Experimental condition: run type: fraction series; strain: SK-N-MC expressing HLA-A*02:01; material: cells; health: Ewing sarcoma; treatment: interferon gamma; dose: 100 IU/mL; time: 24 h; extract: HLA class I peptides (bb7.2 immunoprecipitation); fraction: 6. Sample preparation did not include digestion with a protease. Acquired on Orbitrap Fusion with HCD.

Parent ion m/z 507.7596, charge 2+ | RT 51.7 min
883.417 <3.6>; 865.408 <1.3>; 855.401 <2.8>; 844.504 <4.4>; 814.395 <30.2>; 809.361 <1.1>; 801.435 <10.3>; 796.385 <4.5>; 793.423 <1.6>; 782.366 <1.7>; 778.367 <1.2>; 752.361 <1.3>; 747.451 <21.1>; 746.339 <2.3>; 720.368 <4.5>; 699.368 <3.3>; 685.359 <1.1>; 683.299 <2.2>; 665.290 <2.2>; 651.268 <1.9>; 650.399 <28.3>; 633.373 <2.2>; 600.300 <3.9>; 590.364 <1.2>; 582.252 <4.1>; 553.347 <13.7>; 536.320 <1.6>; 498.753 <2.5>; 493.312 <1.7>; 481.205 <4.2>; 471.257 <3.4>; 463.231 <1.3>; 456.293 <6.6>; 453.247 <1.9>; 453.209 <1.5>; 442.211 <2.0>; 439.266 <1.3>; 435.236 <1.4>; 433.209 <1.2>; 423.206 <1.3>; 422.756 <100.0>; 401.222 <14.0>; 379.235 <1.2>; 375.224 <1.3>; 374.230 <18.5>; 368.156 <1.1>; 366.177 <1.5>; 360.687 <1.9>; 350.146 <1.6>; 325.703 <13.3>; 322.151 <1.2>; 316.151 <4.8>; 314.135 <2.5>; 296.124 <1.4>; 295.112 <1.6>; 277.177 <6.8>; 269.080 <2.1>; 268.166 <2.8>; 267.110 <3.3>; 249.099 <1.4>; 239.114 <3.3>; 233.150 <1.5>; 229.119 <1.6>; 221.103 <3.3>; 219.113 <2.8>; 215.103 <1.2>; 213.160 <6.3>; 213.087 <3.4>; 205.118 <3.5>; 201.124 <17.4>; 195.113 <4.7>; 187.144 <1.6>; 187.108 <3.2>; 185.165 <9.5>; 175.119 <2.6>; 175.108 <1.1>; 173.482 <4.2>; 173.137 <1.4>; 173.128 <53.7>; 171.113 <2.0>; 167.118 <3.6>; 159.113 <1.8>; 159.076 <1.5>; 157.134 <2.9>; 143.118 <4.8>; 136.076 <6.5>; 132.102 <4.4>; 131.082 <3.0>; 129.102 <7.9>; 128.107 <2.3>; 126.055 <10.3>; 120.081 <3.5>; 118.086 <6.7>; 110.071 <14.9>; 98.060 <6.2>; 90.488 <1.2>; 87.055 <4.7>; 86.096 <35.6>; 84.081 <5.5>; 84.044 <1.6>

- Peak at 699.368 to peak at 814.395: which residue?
  A difference of 115.027 is observed; it matches aspartate (D), residue mass 115.027.

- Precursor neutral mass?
  Mass (neutral) 1013.505 Da, computed as (m/z − 1.00728) × 2.

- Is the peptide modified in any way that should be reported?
  No, none to report.

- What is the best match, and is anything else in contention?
  SLDVEHTTL, probability 99%

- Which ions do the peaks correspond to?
  84.044 imm E-H2O; 86.096 imm L/I; 110.071 imm H; 132.102 y(1); 173.128 a(2); 201.124 b(2); 233.150 y(2); 316.151 b(3); 350.146 int EHT-H2O; 366.177 int VEH; 368.156 int EHT; 433.209 b(8)-H2O 2+; 442.211 b(8) 2+; 453.247 y(4)-H2O; 471.257 y(4); 481.205 int DVEH; 498.753 prec-H2O 2+; 600.300 y(5); 699.368 y(6); 782.366 b(7); 796.385 y(7)-H2O; 814.395 y(7); 865.408 b(8)-H2O; 883.417 b(8)

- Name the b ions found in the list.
  b2, b3, b7 and b8.

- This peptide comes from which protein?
  KAT8 regulatory NSL complex subunit 1 (KANSL1, Q7Z3B3), residues 214 to 222.

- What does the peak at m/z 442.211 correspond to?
  What appears at m/z 442.211 is b(8) 2+, namely the first 8 residues (SLDVEHTT), charge 2+.